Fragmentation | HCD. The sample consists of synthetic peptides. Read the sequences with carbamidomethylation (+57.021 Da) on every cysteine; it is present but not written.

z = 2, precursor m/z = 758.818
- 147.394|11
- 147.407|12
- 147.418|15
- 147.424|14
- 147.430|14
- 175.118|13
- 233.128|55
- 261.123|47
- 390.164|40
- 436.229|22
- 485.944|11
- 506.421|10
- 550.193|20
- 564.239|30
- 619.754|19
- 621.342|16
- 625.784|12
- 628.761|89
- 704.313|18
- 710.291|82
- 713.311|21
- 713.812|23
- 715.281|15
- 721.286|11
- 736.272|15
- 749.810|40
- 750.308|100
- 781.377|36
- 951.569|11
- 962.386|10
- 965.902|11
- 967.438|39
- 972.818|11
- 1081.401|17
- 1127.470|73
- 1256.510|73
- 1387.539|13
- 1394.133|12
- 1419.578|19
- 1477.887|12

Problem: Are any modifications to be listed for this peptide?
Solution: Nope.

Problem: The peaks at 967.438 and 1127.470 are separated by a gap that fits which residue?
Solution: The interval measures 160.032 and matches cysteine (C) with carbamidomethylation, residue mass 160.031.

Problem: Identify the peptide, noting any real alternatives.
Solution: PYECGECGKNFR
Est. probability: 0.99

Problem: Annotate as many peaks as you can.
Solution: 175.12 -> y(1) | 233.13 -> a(2) | 261.12 -> b(2) | 390.16 -> b(3) | 436.23 -> y(3) | 550.19 -> b(4) | 564.24 -> y(9)++ | 619.75 -> y(10)-H2O++ | 621.34 -> y(5) | 628.76 -> y(10)++ | 710.29 -> y(11)++ | 736.27 -> b(6) | 749.81 -> parent-H2O++ | 750.31 -> parent-NH3++ | 781.38 -> y(6) | 967.44 -> y(8) | 1081.40 -> b(9) | 1127.47 -> y(9) | 1256.51 -> y(10) | 1419.58 -> y(11)

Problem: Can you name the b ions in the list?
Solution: b2, b3, b4, b6 and b9.

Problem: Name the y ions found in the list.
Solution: y1, y3, y5, y6, y8, y9, y10 and y11.